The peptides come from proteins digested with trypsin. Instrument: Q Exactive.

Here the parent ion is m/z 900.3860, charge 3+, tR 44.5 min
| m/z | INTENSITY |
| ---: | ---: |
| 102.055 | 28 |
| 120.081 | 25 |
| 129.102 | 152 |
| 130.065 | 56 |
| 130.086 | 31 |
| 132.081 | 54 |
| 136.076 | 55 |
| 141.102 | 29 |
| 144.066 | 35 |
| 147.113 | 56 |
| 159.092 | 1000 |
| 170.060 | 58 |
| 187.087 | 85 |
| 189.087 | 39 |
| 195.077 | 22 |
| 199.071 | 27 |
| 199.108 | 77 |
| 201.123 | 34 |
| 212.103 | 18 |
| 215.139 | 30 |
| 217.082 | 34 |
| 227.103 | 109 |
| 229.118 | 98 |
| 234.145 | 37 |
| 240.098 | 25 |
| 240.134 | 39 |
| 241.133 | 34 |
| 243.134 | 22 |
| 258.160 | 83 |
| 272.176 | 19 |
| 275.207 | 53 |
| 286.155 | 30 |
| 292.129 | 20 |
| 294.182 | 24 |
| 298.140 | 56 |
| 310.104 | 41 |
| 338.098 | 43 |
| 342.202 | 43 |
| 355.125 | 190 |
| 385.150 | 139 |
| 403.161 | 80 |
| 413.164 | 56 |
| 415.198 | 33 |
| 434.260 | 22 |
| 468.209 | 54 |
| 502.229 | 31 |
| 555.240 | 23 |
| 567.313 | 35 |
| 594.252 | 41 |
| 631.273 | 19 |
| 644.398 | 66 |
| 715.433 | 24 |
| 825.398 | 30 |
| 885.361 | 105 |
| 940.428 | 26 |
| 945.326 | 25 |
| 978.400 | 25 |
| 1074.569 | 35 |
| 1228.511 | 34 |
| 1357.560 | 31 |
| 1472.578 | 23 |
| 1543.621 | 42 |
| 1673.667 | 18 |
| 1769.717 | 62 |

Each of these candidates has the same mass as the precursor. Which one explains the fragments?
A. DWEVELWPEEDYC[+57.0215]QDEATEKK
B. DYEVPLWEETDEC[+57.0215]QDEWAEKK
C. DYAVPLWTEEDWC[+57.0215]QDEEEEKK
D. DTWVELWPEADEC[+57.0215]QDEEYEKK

D
Number of matched b and y ions: 2 for A, 2 for B, 2 for C and 16 for D.

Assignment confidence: 0.99
Labelled peaks: imm W (159.092) | y1-18 (129.102) | b3-18 (385.150) | int. PE (227.103) | y14^2 (885.361) | int. VE (229.118) | int. WV-28 (258.160) | b3 (403.161) | int. PE-28 (199.108) | y14 (1769.717) | int. PEA (298.140) | y1 (147.113) | int. PEAD (413.164) | imm Y (136.076) | y2 (275.207) | int. VEL (342.202) | y12 (1543.621) | a2 (189.087) | y4 (567.313) | b2 (217.082) | y9 (1228.511) | int. VE-28 (201.123) | int. WVE (415.198) | y1-17 (130.086) | y10 (1357.560) | b4 (502.229) | int. WV (286.155) | y6 (825.398) | int. EL-28 (215.139) | imm E (102.055) | b2-18 (199.071) | y7 (940.428) | y15^2 (978.400) | y11 (1472.578) | int. EL (243.134) | b5 (631.273)